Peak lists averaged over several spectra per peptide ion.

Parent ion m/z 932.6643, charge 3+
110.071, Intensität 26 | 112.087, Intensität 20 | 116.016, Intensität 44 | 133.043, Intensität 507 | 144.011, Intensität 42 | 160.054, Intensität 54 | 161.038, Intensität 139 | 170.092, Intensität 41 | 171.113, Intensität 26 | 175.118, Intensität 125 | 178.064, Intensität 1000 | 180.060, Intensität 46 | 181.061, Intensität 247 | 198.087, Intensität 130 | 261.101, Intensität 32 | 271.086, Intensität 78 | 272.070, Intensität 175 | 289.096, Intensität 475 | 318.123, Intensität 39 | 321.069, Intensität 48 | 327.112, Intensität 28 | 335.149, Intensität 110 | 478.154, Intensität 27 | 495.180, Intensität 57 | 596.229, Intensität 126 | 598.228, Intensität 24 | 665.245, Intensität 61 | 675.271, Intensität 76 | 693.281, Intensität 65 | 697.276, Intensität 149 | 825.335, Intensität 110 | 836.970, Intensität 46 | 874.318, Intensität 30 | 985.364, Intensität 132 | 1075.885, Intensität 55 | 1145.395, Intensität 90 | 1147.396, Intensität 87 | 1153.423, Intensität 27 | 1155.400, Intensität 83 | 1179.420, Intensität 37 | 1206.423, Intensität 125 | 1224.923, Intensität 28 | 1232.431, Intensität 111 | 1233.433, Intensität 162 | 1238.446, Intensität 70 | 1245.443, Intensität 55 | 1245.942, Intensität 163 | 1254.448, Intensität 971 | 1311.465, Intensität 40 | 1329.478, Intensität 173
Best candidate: C(cam)QPTC(cam)C(cam)RPSC(cam)C(cam)PSC(cam)C(cam)QTTC(cam)C(cam)R (very high, 99%)
Explained intensity: 63%; Backbone bonds with an ion: 12 of 20; Residues whose order the peaks leave open: C1-Q2, P3-T4, C5-C11
Assignments:
* 175.118 = y1
* 335.149 = y2
* 495.180 = y3
* 596.229 = y4
* 697.276 = y5
* 825.335 = y6
* 985.364 = y7
* 1145.395 = y8
* 1232.431 = y9
* 1329.478 = y10
* 665.245 = y10++
* 1155.400 = y17++
* 1254.448 = y19++
* 289.096 = b2
* 318.123 = y2-NH3
* 478.154 = y3-NH3
* 1245.443 = y19-H2O++
* 1245.942 = y19-NH3++
* 271.086 = b2-H2O
* 272.070 = b2-NH3
* 133.043 = a1
* 261.101 = a2
* 321.069 = int C(cam)C(cam)
* 675.271 = int PTC(cam)C(cam)R
* 112.087 = immonium R-NH3
* 1233.433 = y9 iso1

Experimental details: Sample: Homo sapiens. Frag. method: HCD.